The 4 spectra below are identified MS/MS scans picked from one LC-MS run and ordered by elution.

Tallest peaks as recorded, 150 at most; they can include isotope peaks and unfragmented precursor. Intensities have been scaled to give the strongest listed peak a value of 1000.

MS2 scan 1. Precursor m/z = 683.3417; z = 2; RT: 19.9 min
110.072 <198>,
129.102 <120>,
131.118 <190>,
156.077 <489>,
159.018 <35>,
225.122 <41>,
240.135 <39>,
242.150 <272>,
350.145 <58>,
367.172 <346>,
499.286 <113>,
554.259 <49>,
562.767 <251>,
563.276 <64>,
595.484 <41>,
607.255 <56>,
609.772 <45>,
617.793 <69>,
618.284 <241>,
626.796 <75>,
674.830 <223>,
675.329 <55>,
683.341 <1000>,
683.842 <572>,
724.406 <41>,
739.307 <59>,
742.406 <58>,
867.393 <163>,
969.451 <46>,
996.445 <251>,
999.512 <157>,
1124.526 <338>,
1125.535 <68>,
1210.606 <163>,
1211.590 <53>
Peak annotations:
y1 +H	156.077
y3 +PN	367.172
y6 +DQE	739.307
y7 +K	867.393
y8 +E	996.445
y9 +K	1124.526
y9(2+)	562.767
y10(2+) +Q	626.796
b2 +IQ	242.150
b4 +KE	499.286
b6 +KD	742.406
b8 +QE	999.512
b10 +PN	1210.606
y3-NH3	350.145
y5-NH3	607.255
y9-NH3(2+)	554.259
y10-H2O(2+)	617.793
y10-NH3(2+)	618.284
b2-NH3	225.122
b6-H2O	724.406
parent-NH3(2+)	674.830
parent(2+)	683.341
immonium H	110.072
parent-NH3(2+) iso1	675.329
parent(2+) iso1	683.842
y9 iso1	1125.535
Match: IQKEKDQEPNH
Assignment confidence: firm
Other candidates: -
Modifications: none; Calculated mass: 1364.6684 Da; Intensity explained: 90%

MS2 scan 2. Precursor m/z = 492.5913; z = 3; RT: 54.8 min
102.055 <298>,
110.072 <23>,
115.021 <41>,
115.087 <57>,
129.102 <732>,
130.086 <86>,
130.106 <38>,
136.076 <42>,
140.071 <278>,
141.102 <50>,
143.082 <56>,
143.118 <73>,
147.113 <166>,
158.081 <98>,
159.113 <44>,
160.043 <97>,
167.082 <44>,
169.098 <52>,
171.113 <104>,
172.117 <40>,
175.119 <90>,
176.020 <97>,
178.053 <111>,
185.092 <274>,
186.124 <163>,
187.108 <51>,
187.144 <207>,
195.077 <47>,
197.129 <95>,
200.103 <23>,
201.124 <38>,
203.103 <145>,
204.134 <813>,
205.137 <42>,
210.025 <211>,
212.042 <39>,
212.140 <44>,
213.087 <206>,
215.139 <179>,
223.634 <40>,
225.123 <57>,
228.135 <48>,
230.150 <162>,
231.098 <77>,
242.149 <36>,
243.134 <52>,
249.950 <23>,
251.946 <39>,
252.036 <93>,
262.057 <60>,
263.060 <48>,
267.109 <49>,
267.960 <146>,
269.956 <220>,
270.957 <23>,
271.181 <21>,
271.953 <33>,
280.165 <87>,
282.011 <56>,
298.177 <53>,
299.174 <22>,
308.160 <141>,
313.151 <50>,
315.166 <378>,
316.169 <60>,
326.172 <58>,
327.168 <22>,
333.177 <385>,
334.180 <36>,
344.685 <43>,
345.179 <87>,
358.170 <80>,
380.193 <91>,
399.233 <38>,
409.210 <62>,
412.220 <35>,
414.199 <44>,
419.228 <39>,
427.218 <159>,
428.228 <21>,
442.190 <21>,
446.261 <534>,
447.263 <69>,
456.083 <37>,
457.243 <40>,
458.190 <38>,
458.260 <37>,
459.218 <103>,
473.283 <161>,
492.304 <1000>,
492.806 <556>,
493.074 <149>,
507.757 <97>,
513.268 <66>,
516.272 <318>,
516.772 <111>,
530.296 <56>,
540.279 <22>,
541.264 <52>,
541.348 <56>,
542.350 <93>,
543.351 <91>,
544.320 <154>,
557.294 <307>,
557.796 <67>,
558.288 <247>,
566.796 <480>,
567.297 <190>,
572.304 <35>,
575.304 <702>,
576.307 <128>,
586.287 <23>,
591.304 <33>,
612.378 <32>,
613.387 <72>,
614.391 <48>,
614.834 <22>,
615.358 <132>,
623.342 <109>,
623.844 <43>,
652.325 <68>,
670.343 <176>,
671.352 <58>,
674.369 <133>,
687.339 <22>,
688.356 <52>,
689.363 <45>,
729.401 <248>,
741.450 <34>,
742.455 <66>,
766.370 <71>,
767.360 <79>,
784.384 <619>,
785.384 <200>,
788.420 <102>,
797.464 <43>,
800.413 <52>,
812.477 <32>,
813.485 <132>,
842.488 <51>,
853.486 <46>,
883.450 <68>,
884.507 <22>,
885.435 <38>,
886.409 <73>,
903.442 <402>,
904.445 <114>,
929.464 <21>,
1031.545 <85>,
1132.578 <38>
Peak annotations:
y1 +K	147.113
y2 +G	204.134
y3 +E	333.177
y4 +I	446.261
y4(2+)	223.634
y5 +E	575.304
y6 +V	674.369
y7 +N	788.420
y8 +D	903.442
y9 +K	1031.545
y9(2+)	516.272
y10 +T	1132.578
y10(2+)	566.796
y11(2+) +I	623.342
b2 +ET	231.098
b6	688.356
b10(2+)	572.304
y1-H2O	129.102
y1-NH3	130.086
y2-H2O	186.124
y2-NH3	187.108
y3-H2O	315.166
y5-H2O	557.294
y8-H2O	885.435
y8-NH3	886.409
y9-NH3(2+)	507.757
y10-NH3(2+)	558.288
b2-H2O	213.087
b3-H2O	326.172
b4-H2O	427.218
b6-H2O	670.343
b7-H2O	784.384
b8-H2O	883.450
a1	102.055
a2	203.103
int. TI-CO	187.144
int. TI-H2O	197.129
int. TK-H2O	212.140
int. TI	215.139
int. EI-H2O	225.123
int. TK	230.150
int. EI	243.134
int. TKD-H2O	327.168
int. TKD	345.179
int. KDN	358.170
int. KDNV	457.243
int. DNVE	458.190
int. ITKD	458.260
int. TKDN	459.218
y1-H2O iso1	130.106
y2 iso1	205.137
y3-H2O iso1	316.169
y3 iso1	334.180
y4 iso1	447.263
y9(2+) iso1	516.772
y10(2+) iso1	567.297
y5 iso1	576.307
y11(2+) iso1	623.844
b6-H2O iso1	671.352
b6 iso1	689.363
b7-H2O iso1	785.384
y8 iso1	904.445
Match: ETITKDNVEIEGK
Assignment confidence: firm
Other candidates: -
Modifications: none; Calculated mass: 1474.7515 Da; Intensity explained: 59%

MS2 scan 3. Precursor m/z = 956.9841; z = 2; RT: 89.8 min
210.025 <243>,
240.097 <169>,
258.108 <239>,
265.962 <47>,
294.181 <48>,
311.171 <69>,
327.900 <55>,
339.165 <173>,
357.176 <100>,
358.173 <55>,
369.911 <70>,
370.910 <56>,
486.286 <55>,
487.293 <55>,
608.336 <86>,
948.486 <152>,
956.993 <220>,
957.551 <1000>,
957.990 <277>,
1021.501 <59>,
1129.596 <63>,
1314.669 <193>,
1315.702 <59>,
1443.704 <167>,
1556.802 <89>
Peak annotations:
y2 +FK	294.181
y5 +SQV	608.336
y9	1129.596
y11 +NA	1314.669
y12 +E	1443.704
y13 +L	1556.802
b2 +EQ	258.108
b3 +V	357.176
b2-H2O	240.097
b3-H2O	339.165
parent-NH3(2+)	948.486
Match: EQVLENAETYKSQVFK
Assignment confidence: good
Other candidates: -
Modifications: none; Calculated mass: 1911.9578 Da; Intensity explained: 39%

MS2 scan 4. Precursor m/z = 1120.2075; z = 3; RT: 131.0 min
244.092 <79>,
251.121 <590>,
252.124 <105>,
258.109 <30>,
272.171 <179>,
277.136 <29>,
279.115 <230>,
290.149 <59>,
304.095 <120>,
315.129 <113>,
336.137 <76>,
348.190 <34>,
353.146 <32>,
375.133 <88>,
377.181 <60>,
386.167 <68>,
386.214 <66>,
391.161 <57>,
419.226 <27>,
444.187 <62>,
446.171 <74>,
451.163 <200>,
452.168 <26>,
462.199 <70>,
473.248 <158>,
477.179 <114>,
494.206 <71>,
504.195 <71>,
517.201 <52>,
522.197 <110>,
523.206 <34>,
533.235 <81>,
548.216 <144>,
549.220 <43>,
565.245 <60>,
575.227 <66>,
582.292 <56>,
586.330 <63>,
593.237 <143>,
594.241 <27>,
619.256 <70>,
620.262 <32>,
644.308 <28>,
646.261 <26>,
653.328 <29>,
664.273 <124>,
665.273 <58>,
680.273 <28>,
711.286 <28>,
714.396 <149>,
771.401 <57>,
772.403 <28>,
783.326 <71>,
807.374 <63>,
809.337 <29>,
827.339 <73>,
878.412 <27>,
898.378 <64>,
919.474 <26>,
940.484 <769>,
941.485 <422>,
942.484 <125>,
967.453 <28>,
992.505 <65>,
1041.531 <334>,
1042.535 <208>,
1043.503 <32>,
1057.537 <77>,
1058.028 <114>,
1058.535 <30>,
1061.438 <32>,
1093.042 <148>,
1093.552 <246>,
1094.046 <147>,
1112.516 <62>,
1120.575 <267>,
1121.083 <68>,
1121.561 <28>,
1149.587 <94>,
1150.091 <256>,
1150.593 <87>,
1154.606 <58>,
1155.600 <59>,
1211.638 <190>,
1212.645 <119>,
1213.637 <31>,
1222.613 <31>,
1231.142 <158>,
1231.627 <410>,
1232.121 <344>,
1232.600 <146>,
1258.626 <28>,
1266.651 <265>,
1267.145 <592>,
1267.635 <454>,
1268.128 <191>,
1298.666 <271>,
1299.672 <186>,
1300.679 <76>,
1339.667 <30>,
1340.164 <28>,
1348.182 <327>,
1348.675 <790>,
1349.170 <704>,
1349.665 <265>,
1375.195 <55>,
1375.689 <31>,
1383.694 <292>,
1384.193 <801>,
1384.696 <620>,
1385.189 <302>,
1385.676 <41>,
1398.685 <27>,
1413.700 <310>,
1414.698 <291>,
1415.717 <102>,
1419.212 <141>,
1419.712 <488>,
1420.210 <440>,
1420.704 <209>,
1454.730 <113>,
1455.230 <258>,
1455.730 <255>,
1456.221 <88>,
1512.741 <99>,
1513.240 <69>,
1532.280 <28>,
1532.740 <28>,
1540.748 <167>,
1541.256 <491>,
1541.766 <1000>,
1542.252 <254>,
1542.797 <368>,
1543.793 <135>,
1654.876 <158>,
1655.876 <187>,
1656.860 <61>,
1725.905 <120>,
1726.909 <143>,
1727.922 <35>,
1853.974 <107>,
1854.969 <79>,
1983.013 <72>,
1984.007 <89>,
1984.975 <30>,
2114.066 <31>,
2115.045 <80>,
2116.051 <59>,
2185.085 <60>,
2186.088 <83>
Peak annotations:
y2 +PR	272.171
y3 +N	386.214
y4 +S	473.248
y5 +I	586.330
y6 +Q	714.396
y8 +PE	940.484
y9 +T	1041.531
y10 +L	1154.606
y11 +G	1211.638
y12 +S	1298.666
y13 +D	1413.700
y14(2+) +K	771.401
y15 +I	1654.876
y16 +A	1725.905
y17 +Q	1853.974
y18 +E	1983.013
y19 +M	2114.066
y19(2+)	1057.537
y20 +A	2185.085
y20(2+)	1093.042
y21(2+) +L	1149.587
y23(2+) +AY	1266.651
y24(2+) +Y	1348.182
y25(2+) +A	1383.694
y26(2+) +A	1419.212
y27(2+) +A	1454.730
y29(2+) +GD	1540.748
b2 +FM	279.115
b3 +G	336.137
b4 +D	451.163
b5 +A	522.197
b6 +A	593.237
b7 +A	664.273
b8 +Y	827.339
b9 +A	898.378
b10 +Y	1061.438
y22-NH3(2+)	1222.613
y24-NH3(2+)	1339.667
y25-NH3(2+)	1375.195
b5-H2O	504.195
b6-H2O	575.227
b7-H2O	646.261
b8-H2O	809.337
a2	251.121
a5	494.206
a6	565.245
int. GDA	244.092
int. EQ	258.109
int. MGD	304.095
int. GDAA	315.129
int. AYL	348.190
int. MGDA	375.133
int. AAAY	377.181
int. AYLA	419.226
a2 iso1	252.124
b4 iso1	452.168
b6 iso1	594.241
b7 iso1	665.273
y8 iso1	941.485
y8 iso2	942.484
y9 iso1	1042.535
y20(2+) iso1	1093.552
y20(2+) iso2	1094.046
y10 iso1	1155.600
y11 iso1	1212.645
y23(2+) iso1	1267.145
y12 iso1	1299.672
y12 iso2	1300.679
y24-NH3(2+) iso1	1340.164
y24(2+) iso1	1348.675
y24(2+) iso2	1349.170
y24(2+) iso3	1349.665
y25-NH3(2+) iso1	1375.689
y25(2+) iso1	1384.193
y25(2+) iso2	1384.696
y25(2+) iso3	1385.189
y13 iso1	1414.698
y27(2+) iso1	1455.230
y27(2+) iso2	1455.730
y27(2+) iso3	1456.221
y29(2+) iso1	1541.256
y29(2+) iso2	1541.766
y15 iso1	1655.876
y16 iso1	1726.909
y16 iso2	1727.922
y17 iso1	1854.969
y18 iso1	1984.007
y20 iso1	2186.088
Match: FMGDAAAYAYLAMEQAIKDSGLTPEQISNPR
Assignment confidence: firm
Other candidates: -
Modifications: none; Calculated mass: 3357.6010 Da; Intensity explained: 71%

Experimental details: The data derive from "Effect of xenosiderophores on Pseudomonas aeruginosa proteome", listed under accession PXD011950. Origin (species): Pseudomonas aeruginosa PAO1. The digestion used trypsin. Acquired on Q Exactive.